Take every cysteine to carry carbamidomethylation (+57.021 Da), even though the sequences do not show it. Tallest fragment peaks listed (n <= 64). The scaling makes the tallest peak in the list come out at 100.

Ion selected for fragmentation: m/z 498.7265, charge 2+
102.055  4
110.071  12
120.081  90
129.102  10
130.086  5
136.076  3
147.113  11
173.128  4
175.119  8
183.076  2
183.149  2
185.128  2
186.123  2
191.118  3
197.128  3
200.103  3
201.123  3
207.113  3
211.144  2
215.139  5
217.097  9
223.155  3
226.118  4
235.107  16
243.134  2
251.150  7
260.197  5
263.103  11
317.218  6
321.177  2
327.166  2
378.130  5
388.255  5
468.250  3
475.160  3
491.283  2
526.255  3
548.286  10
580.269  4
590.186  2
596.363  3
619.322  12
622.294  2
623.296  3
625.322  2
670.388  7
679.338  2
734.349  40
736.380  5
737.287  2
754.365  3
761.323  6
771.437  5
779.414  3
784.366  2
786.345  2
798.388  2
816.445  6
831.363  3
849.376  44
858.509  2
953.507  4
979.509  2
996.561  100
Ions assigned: y1 (147.113), y2 (260.197), y3 (317.218), y4 (388.255), y5 (548.286), y6 (619.322), y7 (734.349), y8 (849.376), b2 (263.103), b3 (378.130), y1-H2O (129.102), y1-NH3 (130.086), y8-H2O (831.363), a2 (235.107), Imm-F (120.081)
Best match: FDDACAGLK 99%
Mods: only the fixed ones
Molecular formula: C42H65N11O15S
Monoisotopic mass: 995.4382 Da
Precursor error: +0.2 ppm
Matched intensity: 50%
Bond coverage: 8 of 8
Residues the ladder does not order: none

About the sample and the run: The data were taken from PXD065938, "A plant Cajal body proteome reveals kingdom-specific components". Taxonomy: Nicotiana benthamiana. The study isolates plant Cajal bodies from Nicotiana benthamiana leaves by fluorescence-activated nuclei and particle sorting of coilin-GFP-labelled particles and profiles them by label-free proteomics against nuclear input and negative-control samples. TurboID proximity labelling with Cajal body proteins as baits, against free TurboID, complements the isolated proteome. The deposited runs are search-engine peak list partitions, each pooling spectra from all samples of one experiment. Sample details: material: leaf nuclear fractions and isolated Cajal bodies; extract: fluorescence-activated sorted nuclei and particles, crosslink reversed; method: label-free, Orbitrap Exploris 480, top20 HCD; pooled peak list. Proteins were digested with trypsin. Note that fragments of known charge are reported as if singly charged.